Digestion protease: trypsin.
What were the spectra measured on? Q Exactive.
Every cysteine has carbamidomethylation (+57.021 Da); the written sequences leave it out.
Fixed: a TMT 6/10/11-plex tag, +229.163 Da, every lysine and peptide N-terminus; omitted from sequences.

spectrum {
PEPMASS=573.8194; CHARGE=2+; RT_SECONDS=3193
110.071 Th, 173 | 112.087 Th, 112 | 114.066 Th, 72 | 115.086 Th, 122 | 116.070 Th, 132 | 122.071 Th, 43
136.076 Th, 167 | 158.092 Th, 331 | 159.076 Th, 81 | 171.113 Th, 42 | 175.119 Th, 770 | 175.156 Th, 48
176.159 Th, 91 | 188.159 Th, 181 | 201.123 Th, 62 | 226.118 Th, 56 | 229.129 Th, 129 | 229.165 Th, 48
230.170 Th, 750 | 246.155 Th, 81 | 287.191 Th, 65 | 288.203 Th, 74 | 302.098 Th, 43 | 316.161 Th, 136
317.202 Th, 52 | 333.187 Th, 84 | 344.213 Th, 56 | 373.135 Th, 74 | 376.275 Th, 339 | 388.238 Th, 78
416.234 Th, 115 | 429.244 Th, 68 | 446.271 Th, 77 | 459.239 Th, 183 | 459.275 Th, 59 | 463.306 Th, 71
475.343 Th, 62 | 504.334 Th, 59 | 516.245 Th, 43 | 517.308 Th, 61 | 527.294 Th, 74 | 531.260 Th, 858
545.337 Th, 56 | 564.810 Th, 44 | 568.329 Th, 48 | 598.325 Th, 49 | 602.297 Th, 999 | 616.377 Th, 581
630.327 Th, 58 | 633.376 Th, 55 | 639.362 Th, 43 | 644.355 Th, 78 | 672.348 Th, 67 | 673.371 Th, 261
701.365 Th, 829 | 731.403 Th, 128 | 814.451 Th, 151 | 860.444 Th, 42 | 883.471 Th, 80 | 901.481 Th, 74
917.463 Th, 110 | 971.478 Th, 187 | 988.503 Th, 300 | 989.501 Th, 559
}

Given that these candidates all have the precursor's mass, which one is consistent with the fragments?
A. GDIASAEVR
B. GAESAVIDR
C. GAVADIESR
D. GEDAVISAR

D.

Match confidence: high, 99%
Assignments:
  175.119 y1
  246.155 y2
  333.187 y3
  446.271 y4
  545.337 y5
  616.377 y6
  731.403 y7
  860.444 y8
  287.191 b1
  416.234 b2
  531.260 b3
  602.297 b4
  701.365 b5
  814.451 b6
  901.481 b7
  158.092 y1-NH3
  229.129 y2-NH3
  316.161 y3-NH3
  429.244 y4-NH3
  883.471 b7-H2O
  388.238 a2
  673.371 a5
  564.810 prec-H2O 2+
  159.076 internal-SA
  171.113 internal-AV
  201.123 internal-IS
  112.087 imm(R-NH3)
  230.170 tag ion